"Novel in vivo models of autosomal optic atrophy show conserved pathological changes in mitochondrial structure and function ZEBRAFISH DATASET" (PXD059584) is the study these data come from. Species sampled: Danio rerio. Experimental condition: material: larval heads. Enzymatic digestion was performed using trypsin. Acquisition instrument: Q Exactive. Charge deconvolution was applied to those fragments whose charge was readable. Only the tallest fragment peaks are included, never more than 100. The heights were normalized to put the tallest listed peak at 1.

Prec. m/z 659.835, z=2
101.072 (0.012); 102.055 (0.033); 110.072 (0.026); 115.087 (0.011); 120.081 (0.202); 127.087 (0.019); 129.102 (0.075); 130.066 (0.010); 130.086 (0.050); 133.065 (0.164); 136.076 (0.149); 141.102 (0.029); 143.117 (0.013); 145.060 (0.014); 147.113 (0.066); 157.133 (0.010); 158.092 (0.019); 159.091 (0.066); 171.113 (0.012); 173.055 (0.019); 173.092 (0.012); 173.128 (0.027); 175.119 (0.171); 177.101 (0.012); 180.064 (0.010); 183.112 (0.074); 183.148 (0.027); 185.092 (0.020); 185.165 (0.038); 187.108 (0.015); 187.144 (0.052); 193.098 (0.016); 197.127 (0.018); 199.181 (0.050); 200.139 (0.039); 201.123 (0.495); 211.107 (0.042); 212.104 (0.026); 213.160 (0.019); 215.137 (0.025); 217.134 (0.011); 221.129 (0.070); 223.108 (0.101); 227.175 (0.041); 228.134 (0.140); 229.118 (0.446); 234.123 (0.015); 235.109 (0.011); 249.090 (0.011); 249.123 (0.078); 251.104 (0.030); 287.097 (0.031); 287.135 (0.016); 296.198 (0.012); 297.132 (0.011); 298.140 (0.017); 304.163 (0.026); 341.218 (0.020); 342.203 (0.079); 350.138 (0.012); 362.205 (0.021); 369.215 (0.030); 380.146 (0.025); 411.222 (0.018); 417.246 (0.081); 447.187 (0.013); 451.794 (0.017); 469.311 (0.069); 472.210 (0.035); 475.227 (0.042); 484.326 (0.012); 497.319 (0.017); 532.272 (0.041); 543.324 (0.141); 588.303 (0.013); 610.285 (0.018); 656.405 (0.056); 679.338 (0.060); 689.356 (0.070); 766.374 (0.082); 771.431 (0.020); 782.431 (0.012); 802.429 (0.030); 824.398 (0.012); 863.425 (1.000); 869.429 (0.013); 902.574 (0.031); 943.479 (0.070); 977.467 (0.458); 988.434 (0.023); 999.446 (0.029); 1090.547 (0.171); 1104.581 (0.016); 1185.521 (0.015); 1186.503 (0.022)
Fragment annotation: imm(E) (102.055) | imm(F) (120.081) | y1-NH3 (158.092) | y1 (175.119) | PS internal (185.092) | LI-CO internal (199.181) | IN-CO internal (200.139) | a2 (201.123) | b2-H2O (211.107) | NP internal (212.104) | LI internal (227.175) | IN internal (228.134) | b2 (229.118) | SF internal (235.109) | y2-NH3 (287.135) | y2 (304.163) | LIN internal (341.218) | b3 (342.203) | y3 (417.246) | PSFD internal (447.187) | y4 (532.272) | y5 (679.338) | y6 (766.374) | y7 (863.425) | y8 (977.467) | y9 (1090.547)
Matches: {"DLINPSFDLER": "very high, 99%"}
PTMs: none
Molecular formula: C58H91N15O20
Calculated mass: 1317.6565 Da
Intensity explained: 62%
Backbone bonds with an ion: 9 of 10
Protein: 40S ribosomal protein S27 (rps27l, Q24JV7)
Protein positions: 6-16
Taxon: Danio rerio
Precursor neutral mass: 1317.655 Da
Residues whose order the peaks leave open: D1-L2